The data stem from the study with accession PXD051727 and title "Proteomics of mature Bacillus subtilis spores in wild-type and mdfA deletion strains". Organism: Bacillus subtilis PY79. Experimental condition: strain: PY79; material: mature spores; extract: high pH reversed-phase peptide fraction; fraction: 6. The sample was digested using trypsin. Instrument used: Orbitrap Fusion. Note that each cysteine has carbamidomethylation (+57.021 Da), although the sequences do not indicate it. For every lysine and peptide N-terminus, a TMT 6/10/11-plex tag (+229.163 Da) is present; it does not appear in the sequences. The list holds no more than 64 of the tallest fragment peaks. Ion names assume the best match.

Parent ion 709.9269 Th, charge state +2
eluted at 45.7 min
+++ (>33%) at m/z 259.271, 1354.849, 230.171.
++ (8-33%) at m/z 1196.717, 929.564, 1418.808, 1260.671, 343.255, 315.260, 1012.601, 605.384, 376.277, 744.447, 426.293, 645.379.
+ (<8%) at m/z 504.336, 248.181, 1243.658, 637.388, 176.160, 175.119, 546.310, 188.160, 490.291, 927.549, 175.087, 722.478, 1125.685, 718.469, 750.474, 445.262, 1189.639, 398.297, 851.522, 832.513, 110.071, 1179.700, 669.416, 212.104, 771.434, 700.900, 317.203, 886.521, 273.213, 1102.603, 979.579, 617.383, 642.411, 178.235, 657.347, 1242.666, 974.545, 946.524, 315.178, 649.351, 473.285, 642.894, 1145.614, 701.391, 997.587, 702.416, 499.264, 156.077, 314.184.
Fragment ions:
tag ion	230.171
a1	315.260
b1	343.255
y1	376.277
b2-CH4SO	426.293
b2	490.291
y2	504.336
y3	605.384
b4-CH4SO	637.388
b4	701.391
y4	718.469
b5-CH4SO	750.474
y5	832.513
b6-CH4SO	851.522
y6	929.564
b7-CH4SO	979.579
y7-CH4SO	1012.601
Plausible peptides:
#1 LM(+15.99)PNITQK	99%
Elemental formula: C57[13C]8H113N13[15N]2O17S; Calculated mass: 1417.8369 Da; Error: +1.7 ppm; Intensity explained: 33%; Bond coverage: 7 of 7; Organism: Bacillus subtilis; Observed mass: 1417.839 Da